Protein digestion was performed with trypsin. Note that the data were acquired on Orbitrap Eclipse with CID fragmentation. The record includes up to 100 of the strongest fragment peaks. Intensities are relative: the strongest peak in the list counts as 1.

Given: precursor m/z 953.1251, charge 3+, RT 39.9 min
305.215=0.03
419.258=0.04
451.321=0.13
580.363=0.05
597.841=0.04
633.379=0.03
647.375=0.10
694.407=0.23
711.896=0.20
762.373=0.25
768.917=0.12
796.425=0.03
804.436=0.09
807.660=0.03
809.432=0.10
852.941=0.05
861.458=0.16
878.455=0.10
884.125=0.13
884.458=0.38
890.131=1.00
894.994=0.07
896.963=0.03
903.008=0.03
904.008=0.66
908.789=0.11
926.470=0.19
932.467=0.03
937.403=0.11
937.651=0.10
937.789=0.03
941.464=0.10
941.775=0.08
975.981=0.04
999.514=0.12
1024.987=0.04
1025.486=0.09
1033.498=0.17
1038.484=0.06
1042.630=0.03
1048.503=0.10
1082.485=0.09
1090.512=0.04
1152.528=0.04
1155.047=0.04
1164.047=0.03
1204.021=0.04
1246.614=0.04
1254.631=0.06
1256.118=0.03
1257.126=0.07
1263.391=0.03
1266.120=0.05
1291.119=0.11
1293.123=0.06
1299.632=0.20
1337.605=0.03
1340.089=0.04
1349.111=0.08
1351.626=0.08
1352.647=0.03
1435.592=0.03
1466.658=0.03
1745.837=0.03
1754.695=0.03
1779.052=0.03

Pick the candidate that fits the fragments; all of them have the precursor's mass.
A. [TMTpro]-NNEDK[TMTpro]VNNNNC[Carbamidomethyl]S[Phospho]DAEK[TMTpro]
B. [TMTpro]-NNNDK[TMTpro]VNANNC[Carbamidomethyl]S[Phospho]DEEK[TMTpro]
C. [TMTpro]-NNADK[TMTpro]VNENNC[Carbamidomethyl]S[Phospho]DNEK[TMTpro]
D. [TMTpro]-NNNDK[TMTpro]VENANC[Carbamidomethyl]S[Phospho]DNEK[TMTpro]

Candidate D, [TMTpro]-NNNDK[TMTpro]VENANC[Carbamidomethyl]S[Phospho]DNEK[TMTpro]. Matching b and y ions: 7 for A, 8 for B, 11 for C and 16 for D.

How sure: 99%
Peak labels:
305.215 → whole tag
419.258 → b1
451.321 → y1
580.363 → y2
597.841 → b5²⁺
647.375 → b6²⁺
694.407 → y3
711.896 → b7²⁺
762.373 → b4
768.917 → b8²⁺
804.436 → b9²⁺
809.432 → y4
852.941 → b10-NH3²⁺
861.458 → b10²⁺
878.455 → y5-H3PO4
932.467 → b11-H2O²⁺
975.981 → b12-H3PO4²⁺
999.514 → y12-H3PO4²⁺
1033.498 → b13-H3PO4²⁺
1038.484 → y6-H3PO4
1048.503 → y12²⁺
1082.485 → b13²⁺
1090.512 → b14-H3PO4²⁺
1152.528 → y7-H3PO4
1155.047 → b15-H3PO4²⁺
1204.021 → b15²⁺
1337.605 → y9-H3PO4
1435.592 → y9
1466.658 → y10-H3PO4